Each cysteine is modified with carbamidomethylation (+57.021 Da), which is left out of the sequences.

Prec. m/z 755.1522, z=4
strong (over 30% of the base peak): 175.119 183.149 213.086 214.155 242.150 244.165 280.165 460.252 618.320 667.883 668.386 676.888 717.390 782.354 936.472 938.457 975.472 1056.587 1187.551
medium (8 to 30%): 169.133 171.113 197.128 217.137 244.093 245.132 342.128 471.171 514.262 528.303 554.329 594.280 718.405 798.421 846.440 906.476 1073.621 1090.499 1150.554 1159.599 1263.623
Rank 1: QIAAAGLHTPLPVTVLFTPDEEVGTPSTR [90%]
Elemental formula: C135H217N35O43
Theoretical neutral mass: 3016.5870 Da
Mass error: -2.4 ppm
Matched intensity: 60%
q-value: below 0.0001
From protein: Peptidase, M20/M25/M40 family (SPO1215, Q5LU43)
Location: 125-153
Taxon: Ruegeria pomeroyi
Observed mass: 3016.580 Da
Ions assigned: y11 1187.551, y6 618.320, y4 460.252, b14-H2O++ 676.888, y7 717.390, b2 242.150, b11-NH3 1056.587, a2 214.155, y1 175.119, y9 975.472, int PD 213.086, int PV 197.128, int PDEE 471.171, int PDE 342.128, int GL 171.113, int PV-CO 169.133, b11 1073.621, y22+++ 798.421, b11-H2O++ 528.303, y10 1090.499, y11++ 594.280

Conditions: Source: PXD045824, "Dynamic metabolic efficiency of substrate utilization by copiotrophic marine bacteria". Species in the dataset: Alteromonas macleodii and Ruegeria pomeroyi DSS-3. Sample details: strain: DSS-3; material: cells; medium: acetate. The protease used was trypsin. Instrument | Orbitrap Fusion.